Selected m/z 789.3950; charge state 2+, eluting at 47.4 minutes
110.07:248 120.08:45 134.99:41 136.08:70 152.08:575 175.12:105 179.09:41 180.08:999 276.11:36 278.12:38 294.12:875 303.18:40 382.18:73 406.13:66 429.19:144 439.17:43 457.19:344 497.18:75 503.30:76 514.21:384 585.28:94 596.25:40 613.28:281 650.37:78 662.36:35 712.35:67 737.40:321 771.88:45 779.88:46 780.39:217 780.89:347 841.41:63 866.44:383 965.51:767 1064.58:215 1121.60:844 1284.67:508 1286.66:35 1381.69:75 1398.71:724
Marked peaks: 110.07 (imm H) | 120.08 (imm F) | 136.08 (imm Y) | 152.08 (a1) | 175.12 (y1) | 180.08 (b1) | 276.11 (b2-H2O) | 278.12 (int NY) | 294.12 (b2) | 303.18 (y2) | 429.19 (a3) | 439.17 (b3-H2O) | 457.19 (b3) | 497.18 (b4-NH3) | 503.30 (y4) | 514.21 (b4) | 585.28 (a5) | 596.25 (b5-NH3) | 613.28 (b5) | 650.37 (y5) | 712.35 (b6) | 737.40 (y6) | 780.39 (parent-H2O 2+) | 780.89 (parent-NH3 2+) | 866.44 (y7) | 965.51 (y8) | 1064.58 (y9) | 1121.60 (y10) | 1284.67 (y11) | 1381.69 (y12-NH3) | 1398.71 (y12)
Sequences that fit:
* [Acetyl]-HNYGVVESFTVQR: high
Mods: acetylation on the N-terminus
Chemical formula: C70H104N20O22
Precursor mass error: +7.6 ppm
Matched intensity: 95%
Source protein: HLA class II histocompatibility antigen, DRB1 beta chain (HLA-DRB1, P01911)
Protein positions: 110-122
Organism: Homo sapiens
Neutral mass: 1576.775 Da
Residues whose order the peaks leave open: T10-V11

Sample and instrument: Species: Homo sapiens. The peptides result from digestion with trypsin. Note that fragmentation was by HCD.